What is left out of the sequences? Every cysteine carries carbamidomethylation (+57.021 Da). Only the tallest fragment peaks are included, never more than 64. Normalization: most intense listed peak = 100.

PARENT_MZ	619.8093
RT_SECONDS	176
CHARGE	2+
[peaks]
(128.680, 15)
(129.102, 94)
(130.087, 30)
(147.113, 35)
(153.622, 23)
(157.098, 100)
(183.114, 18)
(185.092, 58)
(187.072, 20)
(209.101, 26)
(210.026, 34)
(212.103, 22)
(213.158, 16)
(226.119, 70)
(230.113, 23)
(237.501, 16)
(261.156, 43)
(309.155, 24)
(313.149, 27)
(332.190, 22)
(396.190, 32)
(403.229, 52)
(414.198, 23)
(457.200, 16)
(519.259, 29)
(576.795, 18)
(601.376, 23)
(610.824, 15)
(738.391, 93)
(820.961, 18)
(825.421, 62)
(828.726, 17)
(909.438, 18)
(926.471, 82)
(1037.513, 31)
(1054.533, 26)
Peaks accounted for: 147.11 = y1 +K; 261.16 = y2 +N; 332.19 = y3 +A; 403.23 = y4 +A; 738.39 = y7 +PTH; 825.42 = y8 +S; 926.47 = y9 +T; 1054.53 = y10 +Q; 185.09 = b2 +SP; 313.15 = b3 +Q; 414.20 = b4 +T; 129.10 = y1-H2O; 130.09 = y1-NH3; 909.44 = y9-NH3; 1037.51 = y10-NH3; 519.26 = y10-NH3++; 396.19 = b4-H2O; 157.10 = a2; 212.10 = int QT-H2O; 226.12 = int PQ; 230.11 = int QT
Call: SPQTSPTHAANK - 99%
Precursor mass error: -0.9 ppm
Backbone bonds with an ion: 8 of 11
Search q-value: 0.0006
Observed mass: 1237.604 Da
Residues whose order the peaks leave open: S1-P2, P6-H8

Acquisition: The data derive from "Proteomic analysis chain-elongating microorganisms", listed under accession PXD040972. Conditions of this sample: organism: Clostridium kluyveri-dominated enrichment culture; material: cell pellet; medium: mineral medium. The peptides come from proteins digested with trypsin. Spectra were recorded on Q Exactive using HCD fragmentation.